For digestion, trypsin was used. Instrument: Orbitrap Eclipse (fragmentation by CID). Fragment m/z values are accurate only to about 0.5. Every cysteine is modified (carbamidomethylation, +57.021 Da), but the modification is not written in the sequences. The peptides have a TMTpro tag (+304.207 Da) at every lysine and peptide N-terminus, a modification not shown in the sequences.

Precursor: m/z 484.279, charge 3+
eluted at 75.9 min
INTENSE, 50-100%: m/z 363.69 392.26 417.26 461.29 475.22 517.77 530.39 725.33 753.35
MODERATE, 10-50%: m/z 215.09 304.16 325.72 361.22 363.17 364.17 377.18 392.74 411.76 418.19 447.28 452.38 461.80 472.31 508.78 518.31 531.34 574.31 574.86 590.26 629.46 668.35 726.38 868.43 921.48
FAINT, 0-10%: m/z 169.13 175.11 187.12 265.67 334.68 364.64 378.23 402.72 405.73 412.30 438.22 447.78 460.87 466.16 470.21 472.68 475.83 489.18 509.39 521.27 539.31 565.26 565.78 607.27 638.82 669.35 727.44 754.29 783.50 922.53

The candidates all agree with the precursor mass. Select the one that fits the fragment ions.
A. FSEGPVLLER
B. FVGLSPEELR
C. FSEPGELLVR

A. Matched b and y ions stand at 15 for A, 3 for B and 7 for C.

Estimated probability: 99%
Fragment assignments:
| m/z | ion |
|---|---|
| 363.69 | y6^2 |
| 417.26 | y3 |
| 517.77 | b7^2 |
| 461.29 | b6^2 |
| 392.26 | y7^2 |
| 530.39 | y4 |
| 725.33 | b4 |
| 668.35 | b3 |
| 452.38 | b6-H2O^2 or b1 |
| 574.31 | b8^2 |
| 304.16 | y2 |
| 411.76 | b5^2 |
| 418.19 | y3 13C |
| 629.46 | y5 |
| 508.78 | b7-H2O^2 |
| 921.48 | b6 |
| 531.34 | y4 13C |
| 334.68 | b3^2 |
| 783.50 | y7 |
| 539.31 | b2 |
| 669.35 | b3 13C |
| 521.27 | b2-H2O |
| 402.72 | b5-H2O^2 |
| 175.11 | y1 |
| 447.78 | y8-H2O^2 |
| 638.82 | b9^2 |
| 922.53 | b6 13C |
| 265.67 | y4^2 |